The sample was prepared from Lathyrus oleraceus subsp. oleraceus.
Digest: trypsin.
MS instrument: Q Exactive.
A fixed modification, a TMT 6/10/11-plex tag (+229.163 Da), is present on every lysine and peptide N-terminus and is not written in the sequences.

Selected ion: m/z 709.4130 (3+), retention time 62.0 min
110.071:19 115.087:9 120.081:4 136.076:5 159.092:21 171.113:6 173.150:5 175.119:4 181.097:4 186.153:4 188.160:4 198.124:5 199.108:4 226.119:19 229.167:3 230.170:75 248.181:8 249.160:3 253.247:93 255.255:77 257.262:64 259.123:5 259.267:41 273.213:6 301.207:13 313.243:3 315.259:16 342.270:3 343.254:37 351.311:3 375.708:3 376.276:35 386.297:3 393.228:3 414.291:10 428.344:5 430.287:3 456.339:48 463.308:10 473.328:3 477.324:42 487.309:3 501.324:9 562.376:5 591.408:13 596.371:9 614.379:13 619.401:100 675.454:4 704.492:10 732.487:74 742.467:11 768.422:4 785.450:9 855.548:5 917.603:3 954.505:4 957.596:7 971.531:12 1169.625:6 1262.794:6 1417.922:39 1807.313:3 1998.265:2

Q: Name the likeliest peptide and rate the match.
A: IIYLPQPTWGNHTK
Estimated confidence: secure

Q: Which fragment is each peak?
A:
110.071	Imm-H
136.076	Imm-Y
159.092	Imm-W
171.113	int. PT-28
181.097	int. PT-18
198.124	int. PQ-28
199.108	int. PT
226.119	int. PQ
230.170	tag ion
315.259	a1
343.254	b1
376.276	y1
393.228	y5^2+
428.344	a2
456.339	b2
477.324	y2
591.408	a3
596.371	y3-18
614.379	y3
619.401	b3
704.492	a4
732.487	b4
768.422	y5-17
785.450	y5
954.505	y6-17
957.596	b6
971.531	y6
1169.625	y8
Further peaks fit a co-eluting peptide: ALSLQLVSK (2+, m/z 708.97): b2 414.291, y2 463.308, b3 501.324, y3 562.376, b5 742.467, b6 855.548